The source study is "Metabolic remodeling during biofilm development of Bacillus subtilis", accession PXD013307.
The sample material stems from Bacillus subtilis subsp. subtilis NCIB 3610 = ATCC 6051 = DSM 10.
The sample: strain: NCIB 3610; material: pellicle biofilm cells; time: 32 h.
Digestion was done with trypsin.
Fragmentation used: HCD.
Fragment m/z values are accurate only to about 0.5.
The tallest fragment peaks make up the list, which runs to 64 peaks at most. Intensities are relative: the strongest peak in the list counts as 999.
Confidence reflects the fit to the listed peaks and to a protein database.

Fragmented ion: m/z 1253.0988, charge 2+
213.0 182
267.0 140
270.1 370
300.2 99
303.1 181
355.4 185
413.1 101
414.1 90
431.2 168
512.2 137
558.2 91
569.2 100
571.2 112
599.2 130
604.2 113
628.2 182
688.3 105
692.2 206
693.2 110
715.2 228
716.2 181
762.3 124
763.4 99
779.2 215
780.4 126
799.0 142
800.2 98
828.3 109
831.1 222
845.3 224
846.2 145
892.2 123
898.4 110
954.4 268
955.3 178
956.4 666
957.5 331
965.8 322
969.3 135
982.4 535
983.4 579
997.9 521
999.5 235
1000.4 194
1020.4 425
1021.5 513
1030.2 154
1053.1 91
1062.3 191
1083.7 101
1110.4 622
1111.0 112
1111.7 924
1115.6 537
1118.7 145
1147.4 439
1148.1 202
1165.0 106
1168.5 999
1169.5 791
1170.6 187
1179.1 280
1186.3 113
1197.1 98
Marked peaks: b_2 = 213.0, b_3 = 270.1, y_2 = 303.1, y_3-H2O = 413.1, y_3 = 431.2, b_5 = 512.2, b_6 = 569.2, a_7 = 688.3, y_6 = 692.2, y_6 isotope = 693.2, y_7 = 779.2, b_8 = 845.3, b_8 isotope = 846.2, y_8 = 892.2, a_9 = 954.4, b_9 = 982.4, y_17++ = 997.9, y_9 = 1020.4, b_10 = 1110.4, y_20++ = 1147.4
Sequences that fit:
1. LVGLEGFEHQYPDQLSGGM[Oxidation]QQR (confidence 99%)
Molecular formula: C108H165N31O36S; Monoisotopic mass: 2504.1754 Da; Intensity explained: 32%; Cleavages seen: 13 of 21; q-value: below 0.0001; Protein: Glycine betaine transport ATP-binding protein OpuAA (opuAA, P46920); Location: 156-177; Measured neutral mass: 2504.183 Da; Order not fixed by the main ion series: L1-V2, L4-E5, F7-E8, Y11-D13, G17-M19, Q21-R22